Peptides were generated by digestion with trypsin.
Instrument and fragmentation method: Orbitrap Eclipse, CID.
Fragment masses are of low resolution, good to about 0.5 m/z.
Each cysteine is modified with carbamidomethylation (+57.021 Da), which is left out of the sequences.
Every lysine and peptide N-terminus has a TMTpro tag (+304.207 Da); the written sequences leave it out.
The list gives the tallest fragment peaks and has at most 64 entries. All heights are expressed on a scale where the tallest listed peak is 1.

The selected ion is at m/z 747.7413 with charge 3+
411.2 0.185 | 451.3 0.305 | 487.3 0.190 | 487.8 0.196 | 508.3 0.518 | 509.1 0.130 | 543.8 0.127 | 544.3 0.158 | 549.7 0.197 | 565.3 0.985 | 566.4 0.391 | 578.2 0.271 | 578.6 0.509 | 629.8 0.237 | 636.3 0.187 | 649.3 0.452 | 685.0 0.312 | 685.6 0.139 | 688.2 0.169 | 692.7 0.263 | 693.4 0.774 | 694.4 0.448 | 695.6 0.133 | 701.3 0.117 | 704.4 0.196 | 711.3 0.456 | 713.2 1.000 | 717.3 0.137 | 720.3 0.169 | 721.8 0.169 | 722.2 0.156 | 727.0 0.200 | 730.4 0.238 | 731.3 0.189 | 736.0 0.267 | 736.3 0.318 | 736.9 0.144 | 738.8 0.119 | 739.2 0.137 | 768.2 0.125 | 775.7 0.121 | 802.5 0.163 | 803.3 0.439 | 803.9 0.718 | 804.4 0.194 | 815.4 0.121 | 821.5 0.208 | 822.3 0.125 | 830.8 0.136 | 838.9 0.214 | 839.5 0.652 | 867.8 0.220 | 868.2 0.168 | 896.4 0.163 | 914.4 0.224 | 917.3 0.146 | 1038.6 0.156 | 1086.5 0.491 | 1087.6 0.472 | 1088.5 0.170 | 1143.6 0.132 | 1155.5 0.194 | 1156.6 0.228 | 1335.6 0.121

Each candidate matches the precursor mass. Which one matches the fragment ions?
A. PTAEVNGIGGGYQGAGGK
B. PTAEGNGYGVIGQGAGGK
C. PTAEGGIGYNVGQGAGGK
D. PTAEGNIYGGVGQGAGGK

(A)
Counting the matched b and y ions gives 14 for A, 7 for B, 8 for C and 7 for D.

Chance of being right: 0.99
Fragment annotation: 451.3 y1, 508.3 y2, 565.3 y3, 636.3 y4, 693.4 y5, 821.5 y6, 549.7 y9^2, 1155.5 y10, 578.6 y10^2, 720.3 y13^2, 802.5 b5, 1086.5 b8, 1143.6 b9, 711.3 b12^2, 803.9 b14^2, 838.9 b15^2, 867.8 b16^2, 896.4 b17^2, 509.1 y2 iso1, 566.4 y3 iso1, 694.4 y5 iso1, 822.3 y6 iso1